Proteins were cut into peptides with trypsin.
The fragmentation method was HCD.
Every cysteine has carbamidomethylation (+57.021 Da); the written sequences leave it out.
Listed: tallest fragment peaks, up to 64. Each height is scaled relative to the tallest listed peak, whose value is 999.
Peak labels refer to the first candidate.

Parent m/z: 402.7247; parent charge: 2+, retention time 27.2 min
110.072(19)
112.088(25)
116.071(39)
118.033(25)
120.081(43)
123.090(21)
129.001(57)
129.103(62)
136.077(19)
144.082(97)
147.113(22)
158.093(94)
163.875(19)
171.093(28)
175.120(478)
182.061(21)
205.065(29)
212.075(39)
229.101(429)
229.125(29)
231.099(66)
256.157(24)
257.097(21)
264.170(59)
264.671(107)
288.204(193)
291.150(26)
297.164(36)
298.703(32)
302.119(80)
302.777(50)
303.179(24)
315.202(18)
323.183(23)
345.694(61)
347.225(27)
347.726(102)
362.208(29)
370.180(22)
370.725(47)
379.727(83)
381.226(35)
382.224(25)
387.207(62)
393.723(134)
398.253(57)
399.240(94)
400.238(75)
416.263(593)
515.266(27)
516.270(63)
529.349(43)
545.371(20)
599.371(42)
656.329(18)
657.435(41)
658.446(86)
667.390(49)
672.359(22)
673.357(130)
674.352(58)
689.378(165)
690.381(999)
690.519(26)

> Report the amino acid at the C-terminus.
Arginine, i.e. R.

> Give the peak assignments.
175.120 → y1
303.179 → y2
416.263 → y3
529.349 → y4
205.065 → b2
158.093 → y1-NH3
398.253 → y3-H2O
399.240 → y3-NH3
370.725 → precursor-CH4SO++
393.723 → precursor-H2O++
112.088 → immonium R-NH3

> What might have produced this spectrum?
M[Oxidation]GALLQR (probable, 95%)

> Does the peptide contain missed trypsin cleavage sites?
No missed sites.

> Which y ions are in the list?
y1, y2, y3 and y4.

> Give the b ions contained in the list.
b2.

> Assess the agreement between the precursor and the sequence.
Using the theoretical m/z of 402.7235, one obtains an error of +3.1 ppm.